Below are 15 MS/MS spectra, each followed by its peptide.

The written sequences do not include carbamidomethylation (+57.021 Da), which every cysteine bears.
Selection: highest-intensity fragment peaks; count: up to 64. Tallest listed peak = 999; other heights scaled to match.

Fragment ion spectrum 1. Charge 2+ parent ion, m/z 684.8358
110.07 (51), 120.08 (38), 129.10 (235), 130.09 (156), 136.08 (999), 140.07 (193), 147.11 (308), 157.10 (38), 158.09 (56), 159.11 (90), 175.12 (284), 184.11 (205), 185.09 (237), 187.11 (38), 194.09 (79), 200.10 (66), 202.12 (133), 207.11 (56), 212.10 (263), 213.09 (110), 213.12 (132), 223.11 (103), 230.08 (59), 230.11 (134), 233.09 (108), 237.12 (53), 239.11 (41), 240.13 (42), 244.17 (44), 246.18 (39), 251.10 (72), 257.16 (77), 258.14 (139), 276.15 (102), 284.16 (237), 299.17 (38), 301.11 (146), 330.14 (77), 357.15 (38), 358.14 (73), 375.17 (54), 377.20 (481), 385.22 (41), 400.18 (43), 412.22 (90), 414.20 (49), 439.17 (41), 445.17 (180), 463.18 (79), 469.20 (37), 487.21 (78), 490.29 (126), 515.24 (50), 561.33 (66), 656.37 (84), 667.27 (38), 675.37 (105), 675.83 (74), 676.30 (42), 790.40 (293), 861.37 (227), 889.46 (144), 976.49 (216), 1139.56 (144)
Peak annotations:
m/z 147.11: y(1) +K
m/z 276.15: y(2) +E
m/z 377.20: y(3) +T
m/z 490.29: y(4) +I
m/z 675.37: y(6) +NA
m/z 790.40: y(7) +D
m/z 889.46: y(8) +V
m/z 976.49: y(9) +S
m/z 1139.56: y(10) +Y
m/z 230.11: b(2) +QT
m/z 129.10: y(1)-H2O
m/z 130.09: y(1)-NH3
m/z 258.14: y(2)-H2O
m/z 212.10: b(2)-H2O
m/z 213.09: b(2)-NH3
m/z 375.17: b(3)-H2O
m/z 463.18: b(4)-NH3
m/z 676.30: b(6)-H2O
m/z 861.37: b(8)-H2O
m/z 202.12: a(2)
m/z 675.83: prec-H2O++
m/z 159.11: internal SV-CO
m/z 187.11: internal SV
m/z 223.11: internal YS-CO
m/z 230.08: internal DN
m/z 233.09: internal YS-H2O
m/z 251.10: internal YS
m/z 299.17: internal NAI
m/z 301.11: internal DNA
m/z 400.18: internal VDNA
m/z 414.20: internal DNAI
m/z 136.08: imm. Y
Call: QTYSVDNAITEK (0.99)
Intensity explained: 65%

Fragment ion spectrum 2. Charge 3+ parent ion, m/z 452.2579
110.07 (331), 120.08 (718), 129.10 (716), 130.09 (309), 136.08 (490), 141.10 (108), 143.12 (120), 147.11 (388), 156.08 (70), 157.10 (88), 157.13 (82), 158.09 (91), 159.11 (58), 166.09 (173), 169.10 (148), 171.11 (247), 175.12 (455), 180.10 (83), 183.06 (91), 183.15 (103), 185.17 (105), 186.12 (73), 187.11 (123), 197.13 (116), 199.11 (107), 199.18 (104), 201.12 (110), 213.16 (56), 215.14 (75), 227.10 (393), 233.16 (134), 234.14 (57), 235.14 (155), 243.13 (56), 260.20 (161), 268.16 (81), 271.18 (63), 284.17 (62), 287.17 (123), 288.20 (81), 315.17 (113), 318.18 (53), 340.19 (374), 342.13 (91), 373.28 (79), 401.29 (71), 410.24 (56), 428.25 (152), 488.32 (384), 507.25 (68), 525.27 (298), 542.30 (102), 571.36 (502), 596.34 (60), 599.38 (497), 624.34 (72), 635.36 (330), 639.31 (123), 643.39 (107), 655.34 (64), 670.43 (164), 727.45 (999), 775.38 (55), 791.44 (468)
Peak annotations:
m/z 147.11: y(1) +K
m/z 260.20: y(2) +L
m/z 373.28: y(3) +L
m/z 599.38: y(5) +PE
m/z 186.12: b(2) +KG
m/z 315.17: b(3) +E
m/z 428.25: b(4) +L
m/z 542.30: b(5) +N
m/z 129.10: y(1)-H2O
m/z 130.09: y(1)-NH3
m/z 169.10: b(2)-NH3
m/z 410.24: b(4)-H2O
m/z 525.27: b(5)-NH3
m/z 624.34: b(6)-NH3
m/z 287.17: a(3)
m/z 340.19: internal PEL
m/z 342.13: internal DPE
Call: KGELNVDPELLK (0.99)
Intensity explained: 30%

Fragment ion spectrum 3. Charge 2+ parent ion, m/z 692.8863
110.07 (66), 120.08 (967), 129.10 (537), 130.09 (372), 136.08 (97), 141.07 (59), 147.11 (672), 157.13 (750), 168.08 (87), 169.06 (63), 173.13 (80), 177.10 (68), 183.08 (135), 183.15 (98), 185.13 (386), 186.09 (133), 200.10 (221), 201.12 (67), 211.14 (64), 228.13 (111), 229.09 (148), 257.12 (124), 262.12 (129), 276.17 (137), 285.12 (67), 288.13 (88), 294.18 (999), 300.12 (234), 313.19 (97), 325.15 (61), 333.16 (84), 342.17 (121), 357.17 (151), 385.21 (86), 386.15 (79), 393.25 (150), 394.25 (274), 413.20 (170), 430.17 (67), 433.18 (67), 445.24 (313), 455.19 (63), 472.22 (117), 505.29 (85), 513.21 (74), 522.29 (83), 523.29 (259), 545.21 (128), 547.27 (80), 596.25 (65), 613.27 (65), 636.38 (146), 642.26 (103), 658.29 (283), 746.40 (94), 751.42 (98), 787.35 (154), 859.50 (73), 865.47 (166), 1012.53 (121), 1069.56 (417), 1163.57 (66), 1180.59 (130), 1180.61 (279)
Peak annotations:
m/z 147.11: y(1) +K
m/z 445.24: y(4) +PSN
m/z 746.40: y(7) +SLT
m/z 211.14: b(2) +LP
m/z 413.20: b(4) +SD
m/z 129.10: y(1)-H2O
m/z 130.09: y(1)-NH3
m/z 183.15: a(2)
m/z 385.21: a(4)
Call: LPSDILSLTPSNK (0.99)
Intensity explained: 20%

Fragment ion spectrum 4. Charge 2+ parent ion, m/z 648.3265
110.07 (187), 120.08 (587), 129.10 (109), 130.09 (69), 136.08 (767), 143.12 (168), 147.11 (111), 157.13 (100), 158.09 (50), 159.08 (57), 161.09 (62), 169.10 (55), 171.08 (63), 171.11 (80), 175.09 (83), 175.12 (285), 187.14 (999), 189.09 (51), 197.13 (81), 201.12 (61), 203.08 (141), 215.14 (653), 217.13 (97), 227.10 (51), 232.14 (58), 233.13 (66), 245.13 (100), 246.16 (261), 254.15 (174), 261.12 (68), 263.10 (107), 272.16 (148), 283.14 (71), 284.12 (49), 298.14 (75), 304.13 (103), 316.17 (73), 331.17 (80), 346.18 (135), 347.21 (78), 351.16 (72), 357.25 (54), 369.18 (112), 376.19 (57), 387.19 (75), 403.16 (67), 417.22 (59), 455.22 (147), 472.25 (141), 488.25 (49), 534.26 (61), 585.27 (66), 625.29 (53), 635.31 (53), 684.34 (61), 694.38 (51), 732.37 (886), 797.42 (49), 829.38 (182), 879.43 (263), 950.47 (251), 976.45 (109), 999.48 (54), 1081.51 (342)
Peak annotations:
m/z 175.12: y(1) +R
m/z 246.16: y(2) +A
m/z 472.25: y(4) +PE
m/z 635.31: y(5) +Y
m/z 732.37: y(6) +P
m/z 879.43: y(7) +F
m/z 950.47: y(8) +A
m/z 1081.51: y(9) +M
m/z 215.14: b(2) +TI
m/z 346.18: b(3) +M
m/z 417.22: b(4) +A
m/z 158.09: y(1)-NH3
m/z 455.22: y(4)-NH3
m/z 197.13: b(2)-H2O
m/z 187.14: a(2)
m/z 175.09: internal MA-CO
m/z 203.08: internal MA
m/z 227.10: internal PE
m/z 233.13: internal PY-CO
m/z 245.13: internal IM
m/z 261.12: internal PY
m/z 298.14: internal PEA
m/z 316.17: internal IMA
m/z 120.08: imm. F
m/z 136.08: imm. Y
Call: TIMAFPYPEAR (0.99)
Intensity explained: 67%

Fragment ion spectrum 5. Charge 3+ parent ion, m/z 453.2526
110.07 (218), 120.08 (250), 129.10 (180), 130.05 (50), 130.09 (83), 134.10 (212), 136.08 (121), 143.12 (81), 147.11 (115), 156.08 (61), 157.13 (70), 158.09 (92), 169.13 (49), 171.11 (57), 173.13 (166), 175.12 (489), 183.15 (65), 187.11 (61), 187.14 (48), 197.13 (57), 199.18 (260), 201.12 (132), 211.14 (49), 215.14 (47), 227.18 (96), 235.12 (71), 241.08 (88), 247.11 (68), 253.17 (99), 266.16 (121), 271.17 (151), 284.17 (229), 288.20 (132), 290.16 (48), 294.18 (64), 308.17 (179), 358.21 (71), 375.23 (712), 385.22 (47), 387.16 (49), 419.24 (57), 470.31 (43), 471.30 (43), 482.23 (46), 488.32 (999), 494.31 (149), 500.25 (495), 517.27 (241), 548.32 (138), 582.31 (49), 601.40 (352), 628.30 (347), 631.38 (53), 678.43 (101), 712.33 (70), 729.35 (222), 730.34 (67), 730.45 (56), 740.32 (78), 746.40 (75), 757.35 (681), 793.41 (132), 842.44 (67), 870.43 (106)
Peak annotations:
m/z 175.12: y(1) +R
m/z 288.20: y(2) +I
m/z 375.23: y(3) +S
m/z 488.32: y(4) +L
m/z 601.40: y(5) +L
m/z 730.45: y(6) +E
m/z 385.22: b(3) +LRD
m/z 500.25: b(4) +D
m/z 628.30: b(5) +Q
m/z 757.35: b(6) +E
m/z 870.43: b(7) +L
m/z 158.09: y(1)-NH3
m/z 271.17: y(2)-NH3
m/z 358.21: y(3)-NH3
m/z 470.31: y(4)-H2O
m/z 471.30: y(4)-NH3
m/z 253.17: b(2)-NH3
m/z 482.23: b(4)-H2O
m/z 740.32: b(6)-NH3
m/z 729.35: a(6)
m/z 842.44: a(7)
m/z 173.13: internal LS-CO
m/z 199.18: internal LL-CO
m/z 201.12: internal LS
m/z 227.18: internal LL
m/z 387.16: internal RDD
Call: LRDDQELLSIR (0.99)
Intensity explained: 61%

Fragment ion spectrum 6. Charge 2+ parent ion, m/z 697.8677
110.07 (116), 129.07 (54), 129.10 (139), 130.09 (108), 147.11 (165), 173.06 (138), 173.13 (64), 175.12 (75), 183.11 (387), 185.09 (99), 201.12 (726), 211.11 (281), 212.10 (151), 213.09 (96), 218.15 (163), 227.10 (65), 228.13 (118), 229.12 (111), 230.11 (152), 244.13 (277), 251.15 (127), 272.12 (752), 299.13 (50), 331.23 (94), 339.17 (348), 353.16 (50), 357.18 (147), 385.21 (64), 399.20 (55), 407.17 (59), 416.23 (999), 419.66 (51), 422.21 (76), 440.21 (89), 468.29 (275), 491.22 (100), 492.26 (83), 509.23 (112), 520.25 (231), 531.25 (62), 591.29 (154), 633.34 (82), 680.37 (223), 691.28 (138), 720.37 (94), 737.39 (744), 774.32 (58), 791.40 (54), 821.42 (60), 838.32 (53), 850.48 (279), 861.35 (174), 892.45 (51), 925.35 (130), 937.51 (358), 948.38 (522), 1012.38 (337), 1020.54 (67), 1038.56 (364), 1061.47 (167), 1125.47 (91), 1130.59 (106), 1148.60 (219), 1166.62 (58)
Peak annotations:
m/z 147.11: y(1) +K
m/z 218.15: y(2) +A
m/z 331.23: y(3) +L
m/z 468.29: y(4) +H
m/z 680.37: y(6) +PD
m/z 737.39: y(7) +G
m/z 850.48: y(8) +L
m/z 937.51: y(9) +S
m/z 1038.56: y(10) +T
m/z 1166.62: y(11) +Q
m/z 229.12: b(2) +EV
m/z 357.18: b(3) +Q
m/z 129.10: y(1)-H2O
m/z 130.09: y(1)-NH3
m/z 720.37: y(7)-NH3
m/z 1148.60: y(11)-H2O
m/z 211.11: b(2)-H2O
m/z 339.17: b(3)-H2O
m/z 440.21: b(4)-H2O
m/z 201.12: a(2)
m/z 185.09: internal PD-CO
m/z 212.10: internal QT-H2O
m/z 213.09: internal PD
m/z 228.13: internal VQ
m/z 230.11: internal QT
m/z 251.15: internal HL
m/z 407.17: internal GPDH
m/z 110.07: imm. H
Call: EVQTSLGPDHLAK (0.99)
Intensity explained: 50%

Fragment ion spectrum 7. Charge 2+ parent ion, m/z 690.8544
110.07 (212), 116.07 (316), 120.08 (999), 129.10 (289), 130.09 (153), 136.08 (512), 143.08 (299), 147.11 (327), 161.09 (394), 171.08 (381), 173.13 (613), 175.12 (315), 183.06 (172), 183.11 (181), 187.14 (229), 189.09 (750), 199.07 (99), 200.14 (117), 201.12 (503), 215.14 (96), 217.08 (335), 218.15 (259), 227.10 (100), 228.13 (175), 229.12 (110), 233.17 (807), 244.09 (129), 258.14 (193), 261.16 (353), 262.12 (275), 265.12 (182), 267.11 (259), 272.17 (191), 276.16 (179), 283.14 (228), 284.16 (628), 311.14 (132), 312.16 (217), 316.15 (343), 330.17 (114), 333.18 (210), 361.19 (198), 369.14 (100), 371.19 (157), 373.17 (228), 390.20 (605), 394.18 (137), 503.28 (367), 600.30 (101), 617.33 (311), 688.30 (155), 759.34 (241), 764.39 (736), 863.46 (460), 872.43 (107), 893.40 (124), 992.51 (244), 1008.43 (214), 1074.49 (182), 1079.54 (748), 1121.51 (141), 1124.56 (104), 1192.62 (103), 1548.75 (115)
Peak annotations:
m/z 147.11: y(1) +K
m/z 276.16: y(2) +E
m/z 390.20: y(3) +N
m/z 503.28: y(4) +L
m/z 863.46: y(7) +VFN
m/z 992.51: y(8) +E
m/z 1079.54: y(9) +S
m/z 1192.62: y(10) +I
m/z 189.09: b(2) +ST
m/z 129.10: y(1)-H2O
m/z 130.09: y(1)-NH3
m/z 258.14: y(2)-H2O
m/z 373.17: y(3)-NH3
m/z 600.30: y(5)-NH3
m/z 171.08: b(2)-H2O
m/z 284.16: b(3)-H2O
m/z 371.19: b(4)-H2O
m/z 161.09: a(2)
m/z 173.13: internal IS-CO
m/z 183.11: internal IS-H2O
m/z 187.14: internal TI-CO
m/z 199.07: internal SE-H2O
m/z 200.14: internal NL-CO
m/z 201.12: internal IS
m/z 215.14: internal TI
m/z 217.08: internal SE
m/z 228.13: internal NL
m/z 229.12: internal EV
m/z 244.09: internal NE
m/z 262.12: internal FN
m/z 312.16: internal ISE-H2O
m/z 316.15: internal SEV
m/z 330.17: internal ISE
m/z 361.19: internal VFN
m/z 120.08: imm. F
Call: STISEVFNLNEK (0.99)
Intensity explained: 60%

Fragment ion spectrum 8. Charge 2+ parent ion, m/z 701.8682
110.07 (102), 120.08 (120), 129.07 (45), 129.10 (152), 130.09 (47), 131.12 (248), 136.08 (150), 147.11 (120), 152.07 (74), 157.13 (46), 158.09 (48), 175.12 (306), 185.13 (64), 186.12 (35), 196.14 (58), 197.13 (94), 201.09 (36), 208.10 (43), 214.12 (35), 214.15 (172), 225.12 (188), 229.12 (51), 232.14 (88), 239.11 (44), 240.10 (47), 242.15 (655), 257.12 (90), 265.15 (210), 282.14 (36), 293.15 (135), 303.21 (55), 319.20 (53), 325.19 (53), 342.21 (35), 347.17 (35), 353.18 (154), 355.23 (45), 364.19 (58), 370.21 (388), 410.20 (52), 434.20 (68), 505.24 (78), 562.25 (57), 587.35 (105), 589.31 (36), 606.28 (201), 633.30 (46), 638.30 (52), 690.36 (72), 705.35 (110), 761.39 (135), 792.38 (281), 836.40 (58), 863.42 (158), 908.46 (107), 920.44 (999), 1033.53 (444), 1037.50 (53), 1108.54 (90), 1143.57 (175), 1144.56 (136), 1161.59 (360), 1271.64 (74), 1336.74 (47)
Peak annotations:
m/z 175.12: y(1) +R
m/z 347.17: y(3) +GD
m/z 434.20: y(4) +S
m/z 505.24: y(5) +A
m/z 606.28: y(6) +T
m/z 705.35: y(7) +V
m/z 353.18: y(7)++
m/z 792.38: y(8) +S
m/z 863.42: y(9) +A
m/z 920.44: y(10) +G
m/z 1033.53: y(11) +I
m/z 1161.59: y(12) +Q
m/z 242.15: b(2) +LQ
m/z 370.21: b(3) +Q
m/z 158.09: y(1)-NH3
m/z 1143.57: y(12)-H2O
m/z 1144.56: y(12)-NH3
m/z 1271.64: y(13)-H2O
m/z 225.12: b(2)-NH3
m/z 214.15: a(2)
m/z 129.07: internal GA
m/z 257.12: internal QQ
Call: LQQIGASVTASGDR (0.99)
Intensity explained: 61%

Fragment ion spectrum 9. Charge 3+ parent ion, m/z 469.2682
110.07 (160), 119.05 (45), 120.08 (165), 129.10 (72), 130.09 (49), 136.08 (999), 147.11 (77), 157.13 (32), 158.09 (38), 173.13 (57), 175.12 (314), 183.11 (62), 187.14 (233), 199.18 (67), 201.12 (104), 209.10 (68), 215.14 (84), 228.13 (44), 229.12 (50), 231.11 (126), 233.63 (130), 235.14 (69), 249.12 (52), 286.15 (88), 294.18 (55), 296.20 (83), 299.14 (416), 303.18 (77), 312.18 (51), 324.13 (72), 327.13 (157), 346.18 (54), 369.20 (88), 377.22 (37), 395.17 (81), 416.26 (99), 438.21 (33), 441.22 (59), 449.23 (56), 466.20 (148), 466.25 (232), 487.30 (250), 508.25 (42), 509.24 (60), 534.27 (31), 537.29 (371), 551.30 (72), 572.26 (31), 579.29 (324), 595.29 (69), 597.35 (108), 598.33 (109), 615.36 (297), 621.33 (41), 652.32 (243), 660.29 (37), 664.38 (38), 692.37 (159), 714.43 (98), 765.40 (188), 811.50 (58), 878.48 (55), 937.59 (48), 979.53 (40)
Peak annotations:
m/z 175.12: y(1) +R
m/z 303.18: y(2) +Q
m/z 416.26: y(3) +I
m/z 487.30: y(4) +A
m/z 615.36: y(5) +Q
m/z 714.43: y(6) +V
m/z 209.10: b(2) +AH
m/z 324.13: b(3) +D
m/z 395.17: b(4) +A
m/z 466.20: b(5) +A
m/z 579.29: b(6) +L
m/z 692.37: b(7) +L
m/z 158.09: y(1)-NH3
m/z 286.15: y(2)-NH3
m/z 598.33: y(5)-NH3
m/z 438.21: a(5)
m/z 664.38: a(7)
m/z 110.07: imm. H
Call: AHDAALLVQAIQR (0.99)
Intensity explained: 32%

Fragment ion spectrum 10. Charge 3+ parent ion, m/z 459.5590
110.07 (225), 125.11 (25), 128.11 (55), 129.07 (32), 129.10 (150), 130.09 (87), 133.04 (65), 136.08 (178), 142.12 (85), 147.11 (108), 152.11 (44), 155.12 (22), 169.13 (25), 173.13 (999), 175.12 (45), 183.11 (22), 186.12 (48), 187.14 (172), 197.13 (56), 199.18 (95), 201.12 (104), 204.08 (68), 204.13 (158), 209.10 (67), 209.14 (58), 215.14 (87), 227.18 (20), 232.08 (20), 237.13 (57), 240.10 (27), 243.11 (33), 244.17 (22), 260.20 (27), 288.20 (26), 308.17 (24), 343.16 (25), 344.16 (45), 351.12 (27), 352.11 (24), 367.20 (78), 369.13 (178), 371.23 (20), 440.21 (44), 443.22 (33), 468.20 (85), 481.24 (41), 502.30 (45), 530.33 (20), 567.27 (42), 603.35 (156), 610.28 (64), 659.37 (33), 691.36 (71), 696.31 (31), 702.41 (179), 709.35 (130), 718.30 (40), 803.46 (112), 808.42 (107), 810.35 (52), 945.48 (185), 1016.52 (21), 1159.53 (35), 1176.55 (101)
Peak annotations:
m/z 147.11: y(1) +K
m/z 204.13: y(2) +G
m/z 367.20: y(3) +Y
m/z 481.24: y(4) +N
m/z 610.28: y(5) +E
m/z 709.35: y(6) +V
m/z 808.42: y(7) +V
m/z 945.48: y(8) +H
m/z 1016.52: y(9) +A
m/z 1176.55: y(10) +C
m/z 201.12: b(2) +SL
m/z 129.10: y(1)-H2O
m/z 130.09: y(1)-NH3
m/z 186.12: y(2)-H2O
m/z 1159.53: y(10)-NH3
m/z 183.11: b(2)-H2O
m/z 173.13: a(2)
m/z 204.08: internal CA-CO
m/z 209.10: internal AH
m/z 209.14: internal HV-CO
m/z 232.08: internal CA
m/z 237.13: internal HV
m/z 308.17: internal AHV
m/z 343.16: internal VEN
m/z 369.13: internal CAH
m/z 468.20: internal CAHV
m/z 110.07: imm. H
m/z 133.04: imm. C(cam)
m/z 136.08: imm. Y
Call: SLCAHVVENYGK (0.99)
Intensity explained: 65%

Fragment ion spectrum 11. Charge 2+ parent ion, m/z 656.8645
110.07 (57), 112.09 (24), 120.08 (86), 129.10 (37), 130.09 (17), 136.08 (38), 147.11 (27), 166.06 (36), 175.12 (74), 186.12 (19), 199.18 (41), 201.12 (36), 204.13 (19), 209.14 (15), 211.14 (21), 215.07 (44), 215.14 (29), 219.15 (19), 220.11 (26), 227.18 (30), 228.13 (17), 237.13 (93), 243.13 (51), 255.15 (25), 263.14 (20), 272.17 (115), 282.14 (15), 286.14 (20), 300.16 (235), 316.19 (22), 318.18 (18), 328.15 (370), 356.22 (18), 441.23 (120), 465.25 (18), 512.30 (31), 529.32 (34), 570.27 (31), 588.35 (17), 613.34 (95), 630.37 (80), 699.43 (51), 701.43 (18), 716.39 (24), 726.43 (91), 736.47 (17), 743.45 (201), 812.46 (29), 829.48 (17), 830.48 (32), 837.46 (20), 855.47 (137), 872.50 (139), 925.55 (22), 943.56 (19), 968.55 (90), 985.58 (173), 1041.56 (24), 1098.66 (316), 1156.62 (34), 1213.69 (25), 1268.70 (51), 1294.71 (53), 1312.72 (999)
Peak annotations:
m/z 175.12: y(1) +R
m/z 272.17: y(2) +P
m/z 529.32: y(4) +TR
m/z 630.37: y(5) +T
m/z 743.45: y(6) +I
m/z 872.50: y(7) +E
m/z 985.58: y(8) +L
m/z 1098.66: y(9) +I
m/z 1213.69: y(10) +D
m/z 215.07: b(2) +(ac)-GD
m/z 328.15: b(3) +I
m/z 441.23: b(4) +L
m/z 1041.56: b(9)
m/z 255.15: y(2)-NH3
m/z 512.30: y(4)-NH3
m/z 613.34: y(5)-NH3
m/z 726.43: y(6)-NH3
m/z 855.47: y(7)-NH3
m/z 968.55: y(8)-NH3
m/z 300.16: a(3)
m/z 1312.72: prec
m/z 199.18: internal IL-CO
m/z 215.14: internal IT
m/z 227.18: internal IL
m/z 243.13: internal LE
m/z 316.19: internal ITT
m/z 356.22: internal ILE
m/z 112.09: imm. R-NH3
Call: (ac)-GDILEITTRPR (0.99)
Intensity explained: 77%

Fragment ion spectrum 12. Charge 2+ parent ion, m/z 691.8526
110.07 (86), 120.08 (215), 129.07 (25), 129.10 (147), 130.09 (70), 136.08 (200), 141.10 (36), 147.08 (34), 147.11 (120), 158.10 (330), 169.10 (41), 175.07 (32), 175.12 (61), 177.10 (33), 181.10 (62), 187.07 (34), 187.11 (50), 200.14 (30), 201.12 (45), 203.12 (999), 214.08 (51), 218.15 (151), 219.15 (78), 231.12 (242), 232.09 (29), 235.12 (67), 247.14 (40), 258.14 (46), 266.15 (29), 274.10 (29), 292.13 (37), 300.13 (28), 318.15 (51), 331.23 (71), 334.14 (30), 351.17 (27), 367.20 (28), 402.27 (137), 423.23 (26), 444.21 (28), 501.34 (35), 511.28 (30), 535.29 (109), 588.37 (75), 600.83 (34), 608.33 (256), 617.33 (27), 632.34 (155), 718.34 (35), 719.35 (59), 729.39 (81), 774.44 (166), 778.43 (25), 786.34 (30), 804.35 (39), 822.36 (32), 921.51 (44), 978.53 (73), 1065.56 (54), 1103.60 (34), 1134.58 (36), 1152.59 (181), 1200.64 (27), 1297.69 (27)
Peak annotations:
m/z 147.11: y(1) +K
m/z 218.15: y(2) +A
m/z 331.23: y(3) +I
m/z 402.27: y(4) +A
m/z 501.34: y(5) +V
m/z 588.37: y(6) +S
m/z 774.44: y(8) +GE
m/z 921.51: y(9) +F
m/z 978.53: y(10) +G
m/z 1065.56: y(11) +S
m/z 1152.59: y(12) +S
m/z 231.12: b(2) +MV
m/z 318.15: b(3) +S
m/z 129.10: y(1)-H2O
m/z 130.09: y(1)-NH3
m/z 200.14: y(2)-H2O
m/z 201.12: y(2)-NH3
m/z 1134.58: y(12)-H2O
m/z 617.33: y(13)-H2O++
m/z 300.13: b(3)-H2O
m/z 203.12: a(2)
m/z 147.08: internal SS-CO
m/z 169.10: internal VS-H2O
m/z 175.07: internal SS
m/z 187.07: internal GE
m/z 187.11: internal VS
m/z 214.08: internal SSG-H2O
m/z 232.09: internal SSG
m/z 258.14: internal SVA
m/z 292.13: internal SGF
m/z 334.14: internal FGE
m/z 120.08: imm. F
Call: MVSSGFGESVAIAK (0.99)
Intensity explained: 61%

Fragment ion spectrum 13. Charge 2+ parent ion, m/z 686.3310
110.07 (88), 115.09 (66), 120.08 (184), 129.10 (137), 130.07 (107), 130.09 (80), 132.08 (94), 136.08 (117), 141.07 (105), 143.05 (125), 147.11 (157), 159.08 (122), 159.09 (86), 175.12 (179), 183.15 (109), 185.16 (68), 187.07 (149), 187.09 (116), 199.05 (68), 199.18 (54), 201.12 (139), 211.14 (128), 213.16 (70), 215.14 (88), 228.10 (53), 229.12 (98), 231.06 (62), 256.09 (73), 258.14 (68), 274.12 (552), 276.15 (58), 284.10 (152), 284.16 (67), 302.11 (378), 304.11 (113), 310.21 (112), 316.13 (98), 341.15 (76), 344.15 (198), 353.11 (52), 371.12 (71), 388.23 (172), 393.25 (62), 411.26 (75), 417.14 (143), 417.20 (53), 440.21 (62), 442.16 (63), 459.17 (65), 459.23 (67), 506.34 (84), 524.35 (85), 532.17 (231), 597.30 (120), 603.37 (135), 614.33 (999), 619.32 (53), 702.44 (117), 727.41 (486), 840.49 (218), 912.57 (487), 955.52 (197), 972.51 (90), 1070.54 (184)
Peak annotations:
m/z 175.12: y(1) +R
m/z 388.23: y(3) +NV
m/z 614.33: y(5) +PE
m/z 727.41: y(6) +I
m/z 840.49: y(7) +I
m/z 955.52: y(8) +D
m/z 1070.54: y(9) +D
m/z 302.11: b(2) +DW
m/z 417.14: b(3) +D
m/z 532.17: b(4) +D
m/z 597.30: y(5)-NH3
m/z 284.10: b(2)-H2O
m/z 274.12: a(2)
m/z 183.15: internal IP-CO
m/z 201.12: internal DI-CO
m/z 211.14: internal IP
m/z 229.12: internal DI
m/z 231.06: internal DD
m/z 341.15: internal PEN
m/z 440.21: internal PENV
m/z 159.09: imm. W
Call: DWDDIIPENVR (0.99)
Intensity explained: 52%

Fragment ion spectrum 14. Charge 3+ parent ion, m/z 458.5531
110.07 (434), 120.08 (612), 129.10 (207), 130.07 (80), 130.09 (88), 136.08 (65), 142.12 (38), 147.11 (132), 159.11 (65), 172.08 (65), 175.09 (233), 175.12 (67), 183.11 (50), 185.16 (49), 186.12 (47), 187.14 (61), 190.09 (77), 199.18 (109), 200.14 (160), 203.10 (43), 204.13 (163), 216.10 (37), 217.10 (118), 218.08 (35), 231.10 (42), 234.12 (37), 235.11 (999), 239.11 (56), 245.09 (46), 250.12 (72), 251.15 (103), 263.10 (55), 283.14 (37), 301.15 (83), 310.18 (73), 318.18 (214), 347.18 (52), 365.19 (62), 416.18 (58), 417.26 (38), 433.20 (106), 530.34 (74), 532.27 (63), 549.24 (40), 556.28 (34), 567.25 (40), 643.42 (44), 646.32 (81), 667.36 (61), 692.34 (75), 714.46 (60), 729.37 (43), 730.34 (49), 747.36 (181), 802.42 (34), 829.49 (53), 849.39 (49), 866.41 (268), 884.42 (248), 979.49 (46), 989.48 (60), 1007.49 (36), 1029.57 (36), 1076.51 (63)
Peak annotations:
m/z 147.11: y(1) +K
m/z 204.13: y(2) +G
m/z 318.18: y(3) +N
m/z 433.20: y(4) +D
m/z 532.27: y(5) +V
m/z 646.32: y(6) +N
m/z 747.36: y(7) +T
m/z 884.42: y(8) +H
m/z 556.28: y(10)++ +NL
m/z 263.10: b(2) +DF
m/z 129.10: y(1)-H2O
m/z 130.09: y(1)-NH3
m/z 186.12: y(2)-H2O
m/z 301.15: y(3)-NH3
m/z 416.18: y(4)-NH3
m/z 730.34: y(7)-NH3
m/z 866.41: y(8)-H2O
m/z 979.49: y(9)-H2O
m/z 245.09: b(2)-H2O
m/z 235.11: a(2)
m/z 216.10: internal TN
m/z 239.11: internal HT
m/z 251.15: internal LH
m/z 365.19: internal NLH
m/z 110.07: imm. H
m/z 120.08: imm. F
Call: DFNLHTNVDNGK (0.99)
Intensity explained: 65%

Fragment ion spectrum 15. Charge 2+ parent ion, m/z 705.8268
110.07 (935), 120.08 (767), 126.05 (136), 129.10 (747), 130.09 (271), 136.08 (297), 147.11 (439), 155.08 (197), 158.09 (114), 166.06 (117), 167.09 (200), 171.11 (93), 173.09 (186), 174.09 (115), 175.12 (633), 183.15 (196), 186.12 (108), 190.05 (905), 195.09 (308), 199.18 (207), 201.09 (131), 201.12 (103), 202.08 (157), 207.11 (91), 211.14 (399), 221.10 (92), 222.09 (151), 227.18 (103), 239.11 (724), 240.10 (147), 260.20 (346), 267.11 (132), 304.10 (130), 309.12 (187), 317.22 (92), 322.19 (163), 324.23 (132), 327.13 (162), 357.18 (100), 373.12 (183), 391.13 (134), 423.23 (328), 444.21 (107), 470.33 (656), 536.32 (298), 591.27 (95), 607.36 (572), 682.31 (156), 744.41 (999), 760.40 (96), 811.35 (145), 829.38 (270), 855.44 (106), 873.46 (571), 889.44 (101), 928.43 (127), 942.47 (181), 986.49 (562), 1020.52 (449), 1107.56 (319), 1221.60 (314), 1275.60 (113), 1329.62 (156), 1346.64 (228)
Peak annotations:
m/z 175.12: y(1) +R
m/z 322.19: y(2) +F
m/z 423.23: y(3) +T
m/z 536.32: y(4) +L
m/z 607.36: y(5) +A
m/z 744.41: y(6) +H
m/z 873.46: y(7) +E
m/z 1020.52: y(8) +F
m/z 1107.56: y(9) +S
m/z 1221.60: y(10) +N
m/z 190.05: b(1) +(ac)-M(ox)
m/z 304.10: b(2) +N
m/z 391.13: b(3) +S
m/z 158.09: y(1)-NH3
m/z 855.44: y(7)-H2O
m/z 240.10: b(2)-CH4SO
m/z 327.13: b(3)-CH4SO
m/z 373.12: b(3)-H2O
m/z 174.09: internal NS-CO
m/z 202.08: internal NS
m/z 239.11: internal EH-CO
m/z 267.11: internal EH
m/z 110.07: imm. H
m/z 120.08: imm. F
Call: (ac)-M(ox)NSFEHALTFR (0.99)
Intensity explained: 53%

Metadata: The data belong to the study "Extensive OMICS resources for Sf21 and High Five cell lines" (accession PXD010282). Species listed for the study: Spodoptera frugiperda and Trichoplusia ni. Proteogenomic resource study building genome assemblies and gene predictions for the insect cell lines Sf21 (Spodoptera frugiperda) and High Five (Trichoplusia ni). Deep proteomes of each cell line were acquired to validate predicted genes; there is no experimental treatment. The digestion used trypsin. Fragments with a clear isotope pattern were recalculated as singly charged ions.